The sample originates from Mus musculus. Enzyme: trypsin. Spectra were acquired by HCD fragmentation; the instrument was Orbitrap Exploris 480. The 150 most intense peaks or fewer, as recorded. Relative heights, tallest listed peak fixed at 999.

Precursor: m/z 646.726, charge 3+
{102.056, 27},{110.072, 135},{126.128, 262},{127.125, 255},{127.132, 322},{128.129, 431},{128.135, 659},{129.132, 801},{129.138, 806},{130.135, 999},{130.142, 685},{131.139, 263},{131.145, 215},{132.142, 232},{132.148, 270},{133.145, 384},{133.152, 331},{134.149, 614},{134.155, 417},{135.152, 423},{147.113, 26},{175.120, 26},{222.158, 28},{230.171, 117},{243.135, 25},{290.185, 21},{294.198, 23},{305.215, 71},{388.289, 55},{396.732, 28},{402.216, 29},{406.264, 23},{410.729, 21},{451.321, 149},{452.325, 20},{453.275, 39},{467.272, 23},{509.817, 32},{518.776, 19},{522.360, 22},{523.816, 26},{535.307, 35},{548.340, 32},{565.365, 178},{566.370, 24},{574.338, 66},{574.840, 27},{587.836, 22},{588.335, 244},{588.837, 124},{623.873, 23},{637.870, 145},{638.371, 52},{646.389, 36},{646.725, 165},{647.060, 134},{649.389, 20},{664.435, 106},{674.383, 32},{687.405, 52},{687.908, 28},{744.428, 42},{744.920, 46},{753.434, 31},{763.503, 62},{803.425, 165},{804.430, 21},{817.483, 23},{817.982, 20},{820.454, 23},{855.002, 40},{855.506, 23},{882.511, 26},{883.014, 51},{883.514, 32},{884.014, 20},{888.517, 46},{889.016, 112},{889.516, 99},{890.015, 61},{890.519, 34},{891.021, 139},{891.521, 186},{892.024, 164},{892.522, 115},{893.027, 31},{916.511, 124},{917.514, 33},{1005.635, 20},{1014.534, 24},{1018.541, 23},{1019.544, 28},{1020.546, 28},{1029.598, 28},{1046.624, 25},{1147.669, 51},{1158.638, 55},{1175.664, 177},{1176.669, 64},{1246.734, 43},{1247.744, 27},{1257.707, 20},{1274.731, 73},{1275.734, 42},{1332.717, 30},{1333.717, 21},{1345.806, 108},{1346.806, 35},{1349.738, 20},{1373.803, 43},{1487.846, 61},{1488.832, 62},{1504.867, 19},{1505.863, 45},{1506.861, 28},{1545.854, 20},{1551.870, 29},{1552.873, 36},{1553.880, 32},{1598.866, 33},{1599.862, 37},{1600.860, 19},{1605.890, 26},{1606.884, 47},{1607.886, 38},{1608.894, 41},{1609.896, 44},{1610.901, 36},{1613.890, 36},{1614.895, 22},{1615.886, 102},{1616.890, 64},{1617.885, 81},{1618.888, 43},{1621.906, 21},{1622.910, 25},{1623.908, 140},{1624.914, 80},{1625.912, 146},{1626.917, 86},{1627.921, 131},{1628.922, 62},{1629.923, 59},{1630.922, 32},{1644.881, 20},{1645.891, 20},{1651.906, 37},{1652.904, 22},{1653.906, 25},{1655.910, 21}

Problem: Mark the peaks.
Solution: 451.321 y1 +K[+304.2071], 565.365 y2 +N, 664.435 y3 +V, 763.503 y4 +V, 1005.635 y6 +LE, 406.264 b1 +[+304.2071]-T, 535.307 b2 +E, 820.454 b4 +RE, 410.729 b4^2, 467.272 b5^2 +L, 1046.624 b6 +L, 523.816 b6^2, 1175.664 b7 +E, 588.335 b7^2, 1274.731 b8 +V, 637.870 b8^2, 1373.803 b9 +V, 687.405 b9^2, 1487.846 b10 +N, 744.428 b10^2, 548.340 y2-NH3, 674.383 b3-NH3, 803.425 b4-NH3, 402.216 b4-NH3^2, 916.511 b5-NH3, 1029.598 b6-NH3, 1158.638 b7-NH3, 1257.707 b8-NH3, 1147.669 a7, 1246.734 a8, 1345.806 a9, 646.725 parent^3, 102.056 immonium E, 305.215 intact tag, 126.128 reporter, 127.125 reporter, 127.132 reporter, 128.129 reporter, 128.135 reporter, 129.132 reporter, 129.138 reporter, 130.135 reporter, 130.142 reporter, 131.139 reporter, 131.145 reporter, 132.142 reporter, 132.148 reporter, 133.145 reporter, 133.152 reporter, 134.149 reporter, 134.155 reporter, 135.152 reporter, 452.325 y1+i, 566.370 y2+i, 588.837 b7^2+i, 638.371 b8^2+i, 647.060 parent^3+i, 687.908 b9^2+i, 804.430 b4-NH3+i, 917.514 b5-NH3+i, 1176.669 b7+i, 1247.744 a8+i, 1275.734 b8+i, 1346.806 a9+i

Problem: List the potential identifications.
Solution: [+304.2071]-TERELLEVVNK[+304.2071] (confident, 99%)

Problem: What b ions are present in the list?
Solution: b1, b2, b4, b5, b6, b7, b8, b9 and b10.

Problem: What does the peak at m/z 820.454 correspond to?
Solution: Identity of m/z 820.454: b4 - the first 4 residues (TERE), charge 1+.

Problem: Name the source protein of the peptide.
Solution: S-adenosylmethionine synthase isoform type-1 (Mat1a, Q91X83), residues 342 to 352.

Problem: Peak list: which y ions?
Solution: y1, y2, y3, y4 and y6.